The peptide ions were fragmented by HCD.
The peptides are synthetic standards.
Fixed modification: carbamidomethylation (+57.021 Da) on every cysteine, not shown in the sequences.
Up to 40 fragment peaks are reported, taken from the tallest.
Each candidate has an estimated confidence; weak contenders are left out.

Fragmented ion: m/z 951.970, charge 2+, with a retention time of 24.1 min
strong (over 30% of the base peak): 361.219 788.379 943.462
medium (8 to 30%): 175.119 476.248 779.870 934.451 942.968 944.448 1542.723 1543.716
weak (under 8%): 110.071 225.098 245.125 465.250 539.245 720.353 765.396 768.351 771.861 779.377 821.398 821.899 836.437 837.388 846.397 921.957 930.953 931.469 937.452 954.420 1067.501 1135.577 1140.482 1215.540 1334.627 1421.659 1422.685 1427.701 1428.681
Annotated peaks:
- immonium H, 110.071
- y1, 175.119
- internal HS, 225.098
- y2-NH3, 245.125
- y3, 361.219
- b4, 465.250
- y4, 476.248
- y6, 768.351
- b14++, 771.861
- y14-H2O++, 779.377
- y14-NH3++, 779.870
- y14++, 788.379
- b15++, 821.398
- b15++ isotope, 821.899
- b8, 836.437
- y15-NH3++, 837.388
- parent-H2O++, 942.968
- parent-NH3++, 943.462
- y8, 954.420
- y9, 1067.501
- b11, 1135.577
- y12-NH3, 1334.627
- y13-NH3, 1421.659
- b13, 1427.701
- b14, 1542.723
- b14 isotope, 1543.716
First choice: VIDHSGARLGEYEDVSR, probability 99%
Molecular formula: C80H127N25O29
Calculated mass: 1901.9232 Da
Bond coverage: 9 of 16
Order taken from the database: V1-D3, S5-R8, G10-E11, Y12-E13